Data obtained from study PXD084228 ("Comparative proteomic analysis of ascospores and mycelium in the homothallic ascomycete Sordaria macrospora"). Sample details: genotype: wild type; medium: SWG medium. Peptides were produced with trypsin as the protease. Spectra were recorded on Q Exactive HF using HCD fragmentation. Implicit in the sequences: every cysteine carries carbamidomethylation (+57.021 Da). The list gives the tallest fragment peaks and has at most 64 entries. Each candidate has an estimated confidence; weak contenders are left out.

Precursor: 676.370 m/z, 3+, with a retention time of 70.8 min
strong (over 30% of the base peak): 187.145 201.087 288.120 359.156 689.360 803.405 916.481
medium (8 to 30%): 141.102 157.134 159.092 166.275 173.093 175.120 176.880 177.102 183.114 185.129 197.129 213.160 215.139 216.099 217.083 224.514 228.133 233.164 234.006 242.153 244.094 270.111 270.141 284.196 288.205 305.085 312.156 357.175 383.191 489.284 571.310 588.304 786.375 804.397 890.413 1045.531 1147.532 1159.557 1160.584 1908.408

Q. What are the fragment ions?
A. [(175.120, "y1"), (288.205, "y2"), (588.304, "y5"), (689.360, "y6"), (803.405, "y7"), (916.481, "y8"), (1045.531, "y9"), (1159.557, "y10"), (288.120, "b3"), (359.156, "b4"), (786.375, "y7-NH3"), (270.111, "b3-H2O"), (157.134, "internal AI-CO"), (173.093, "internal EA-CO"), (185.129, "internal AI"), (201.087, "internal EA"), (213.160, "internal LV"), (216.099, "internal NT"), (217.083, "internal SE"), (228.133, "internal LN"), (244.094, "internal NE"), (284.196, "internal LVA")]

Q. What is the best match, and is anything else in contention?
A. ASEAILVALNELNTNGEIR
P(correct): 90%

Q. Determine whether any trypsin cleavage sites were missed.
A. Zero missed sites.